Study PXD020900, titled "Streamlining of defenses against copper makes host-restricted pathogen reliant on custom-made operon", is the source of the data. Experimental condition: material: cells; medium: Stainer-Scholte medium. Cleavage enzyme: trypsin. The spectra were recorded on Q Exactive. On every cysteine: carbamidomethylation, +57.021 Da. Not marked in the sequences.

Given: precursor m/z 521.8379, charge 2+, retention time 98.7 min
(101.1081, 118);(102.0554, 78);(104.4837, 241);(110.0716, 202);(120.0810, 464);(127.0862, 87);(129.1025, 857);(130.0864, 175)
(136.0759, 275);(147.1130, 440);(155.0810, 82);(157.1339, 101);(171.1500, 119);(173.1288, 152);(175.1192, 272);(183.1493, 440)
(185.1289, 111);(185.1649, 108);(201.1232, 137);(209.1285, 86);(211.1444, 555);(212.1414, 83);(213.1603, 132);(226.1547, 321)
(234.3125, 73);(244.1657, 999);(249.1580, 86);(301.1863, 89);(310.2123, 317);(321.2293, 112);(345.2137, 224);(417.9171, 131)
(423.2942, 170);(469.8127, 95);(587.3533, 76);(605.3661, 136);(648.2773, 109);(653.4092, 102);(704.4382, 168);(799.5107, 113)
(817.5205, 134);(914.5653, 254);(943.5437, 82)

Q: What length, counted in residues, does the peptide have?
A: A total of 9 residues.

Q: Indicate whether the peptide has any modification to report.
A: The answer is no.

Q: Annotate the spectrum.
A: 147.1130 y1 +K, 244.1657 y2 +P, 345.2137 y3 +T, 605.3661 y5 +IF, 704.4382 y6 +V, 817.5205 y7 +L, 914.5653 y8 +P, 226.1547 b2 +KP, 799.5107 b7, 129.1025 y1-H2O, 130.0864 y1-NH3, 587.3533 y5-H2O, 209.1285 b2-NH3, 321.2293 b3-H2O, 211.1444 b4-NH3++, 101.1081 a1, 185.1649 int(LV-CO), 213.1603 int(LV), 310.2123 int(PLV), 423.2942 int(PLVI), 120.0810 imm F

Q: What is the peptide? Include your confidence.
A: {"KPLVIFTPK": 0.99}

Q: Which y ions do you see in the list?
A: y1, y2, y3, y5, y6, y7 and y8.

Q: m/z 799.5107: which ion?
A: Identity of m/z 799.5107: b7 - the first 7 residues (KPLVIFT), charge 1+.